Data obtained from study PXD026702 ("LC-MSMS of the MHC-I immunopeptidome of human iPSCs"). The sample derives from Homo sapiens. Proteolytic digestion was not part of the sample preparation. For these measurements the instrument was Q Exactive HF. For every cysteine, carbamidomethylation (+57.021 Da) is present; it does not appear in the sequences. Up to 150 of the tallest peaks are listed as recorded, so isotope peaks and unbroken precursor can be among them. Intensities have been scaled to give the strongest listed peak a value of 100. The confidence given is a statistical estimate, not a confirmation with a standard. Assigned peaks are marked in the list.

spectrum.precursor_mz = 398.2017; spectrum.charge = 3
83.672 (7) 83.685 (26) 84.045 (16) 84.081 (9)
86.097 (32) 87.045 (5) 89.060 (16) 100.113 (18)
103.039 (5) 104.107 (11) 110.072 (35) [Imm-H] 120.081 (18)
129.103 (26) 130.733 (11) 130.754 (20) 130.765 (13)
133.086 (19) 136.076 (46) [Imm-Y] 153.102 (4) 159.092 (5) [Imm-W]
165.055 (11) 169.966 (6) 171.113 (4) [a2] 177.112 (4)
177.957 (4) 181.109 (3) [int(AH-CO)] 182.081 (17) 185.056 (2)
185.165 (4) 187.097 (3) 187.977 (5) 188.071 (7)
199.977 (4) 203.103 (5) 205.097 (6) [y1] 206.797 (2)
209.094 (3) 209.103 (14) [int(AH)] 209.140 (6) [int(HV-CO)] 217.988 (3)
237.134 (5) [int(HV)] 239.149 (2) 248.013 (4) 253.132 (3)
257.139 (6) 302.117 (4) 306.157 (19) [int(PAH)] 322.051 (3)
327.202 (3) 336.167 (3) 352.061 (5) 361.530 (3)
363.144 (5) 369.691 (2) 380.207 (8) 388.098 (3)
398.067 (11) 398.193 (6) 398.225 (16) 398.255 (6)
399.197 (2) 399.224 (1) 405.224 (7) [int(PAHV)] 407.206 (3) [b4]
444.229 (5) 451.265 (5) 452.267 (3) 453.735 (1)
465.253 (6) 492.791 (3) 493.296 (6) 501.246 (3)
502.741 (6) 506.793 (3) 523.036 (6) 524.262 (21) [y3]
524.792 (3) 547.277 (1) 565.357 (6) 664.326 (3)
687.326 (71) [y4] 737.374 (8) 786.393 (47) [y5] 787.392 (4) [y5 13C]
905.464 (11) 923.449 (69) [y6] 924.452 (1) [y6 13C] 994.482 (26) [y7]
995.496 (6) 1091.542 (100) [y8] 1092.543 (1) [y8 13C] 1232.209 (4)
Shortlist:
1. TPAHVYYRW	99%
PTMs: none; Theoretical neutral mass: 1191.5825 Da; Precursor mass error: +0.6 ppm; Explained intensity: 49%; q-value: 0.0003; Protein: U2 snRNP-associated SURP motif-containing protein (U2SURP, O15042); Protein positions: 467-475